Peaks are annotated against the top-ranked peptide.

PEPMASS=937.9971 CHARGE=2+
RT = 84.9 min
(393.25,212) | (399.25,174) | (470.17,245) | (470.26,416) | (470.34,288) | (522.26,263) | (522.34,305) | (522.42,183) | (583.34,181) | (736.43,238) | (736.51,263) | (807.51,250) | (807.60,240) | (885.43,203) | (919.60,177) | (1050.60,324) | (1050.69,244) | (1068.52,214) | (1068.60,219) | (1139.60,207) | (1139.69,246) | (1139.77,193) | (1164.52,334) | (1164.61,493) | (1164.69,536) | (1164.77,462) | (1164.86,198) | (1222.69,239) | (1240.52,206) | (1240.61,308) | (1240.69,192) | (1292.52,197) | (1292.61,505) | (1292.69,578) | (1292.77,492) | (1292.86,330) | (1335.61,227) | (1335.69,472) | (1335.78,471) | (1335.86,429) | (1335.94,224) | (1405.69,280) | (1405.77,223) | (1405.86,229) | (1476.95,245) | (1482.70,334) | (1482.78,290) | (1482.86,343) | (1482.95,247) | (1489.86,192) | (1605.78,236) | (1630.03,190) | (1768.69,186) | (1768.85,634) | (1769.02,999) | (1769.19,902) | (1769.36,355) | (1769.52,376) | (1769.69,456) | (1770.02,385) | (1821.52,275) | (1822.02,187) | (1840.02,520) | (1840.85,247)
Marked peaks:
y3 +FVK 393.25
y4 +E 522.34
y6 +TL 736.51
y7 +A 807.60
y9 +NE 1050.60
y10 +N 1164.69
y11 +Q 1292.69
y12 +L 1405.69
y13 +A 1476.95
y14 +E 1605.78
b3 +[+57.0215]-VLE 399.25
b4 +A 470.26
b5 +L 583.34
b9 1068.60
b10 +A 1139.69
b11 +T 1240.61
b13 +LE 1482.86
b14 +F 1630.03
y8-NH3 919.60
b11-H2O 1222.69
b12-H2O 1335.69
Best candidate: [+57.0215]-VLEALQNNEATLEFVK
How sure: leaning

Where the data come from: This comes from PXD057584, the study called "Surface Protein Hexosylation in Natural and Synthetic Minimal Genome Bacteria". The study covers Mycoplasmoides genitalium G37 and Mycoplasma mycoides subsp. capri str. GM12. Recorded for this sample: strain: JCVI-Syn3A; material: membrane-enriched cell fraction; genotype: synthetic minimal genome; medium: SP4 medium with 3 mg/mL maltose; time: stationary phase; extract: trypsin/Lys-C digest, C18 cleanup. Proteins were proteolysed with trypsin. Instrument = LTQ Orbitrap Velos Pro. Fragment masses are of low resolution, good to about 0.5 m/z.